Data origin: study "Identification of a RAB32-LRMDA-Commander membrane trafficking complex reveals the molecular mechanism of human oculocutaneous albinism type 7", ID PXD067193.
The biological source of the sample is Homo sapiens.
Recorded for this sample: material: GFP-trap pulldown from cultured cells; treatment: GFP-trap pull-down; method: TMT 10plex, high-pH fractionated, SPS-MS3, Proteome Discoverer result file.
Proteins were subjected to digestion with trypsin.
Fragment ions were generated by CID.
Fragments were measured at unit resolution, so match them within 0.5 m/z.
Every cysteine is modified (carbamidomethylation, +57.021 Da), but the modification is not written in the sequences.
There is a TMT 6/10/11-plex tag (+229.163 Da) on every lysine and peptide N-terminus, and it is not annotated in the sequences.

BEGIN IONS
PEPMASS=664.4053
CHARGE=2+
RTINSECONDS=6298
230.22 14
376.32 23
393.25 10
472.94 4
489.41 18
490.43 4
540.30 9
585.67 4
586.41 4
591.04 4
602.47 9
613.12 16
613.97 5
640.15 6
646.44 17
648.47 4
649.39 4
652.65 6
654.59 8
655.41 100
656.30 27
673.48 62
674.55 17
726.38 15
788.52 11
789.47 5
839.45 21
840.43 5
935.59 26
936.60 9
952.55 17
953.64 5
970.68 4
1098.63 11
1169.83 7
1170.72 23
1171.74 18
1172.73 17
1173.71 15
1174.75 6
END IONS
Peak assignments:
mz,ion
376.32,y1
393.25,b1
489.41,y2
490.43,y2 iso1
540.30,b2
602.47,y3
673.48,y4
674.55,y4 iso1
726.38,b4
788.52,y5
789.47,y5 iso1
839.45,b5
840.43,b5 iso1
935.59,y6
936.60,y6 iso1
952.55,b6
953.64,b6 iso1
Peptide call: YFDALLK, confident
Modifications: only the fixed ones
Formula: C59[13C]8H104N10[15N]2O15
Calculated monoisotopic mass: 1326.7953 Da
Precursor mass error: +0.5 ppm
Matched intensity: 45%
Bonds covered: 6 of 6
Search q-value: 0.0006
Protein match: Ras GTPase-activating-like protein IQGAP3 (IQGAP3, Q86VI3)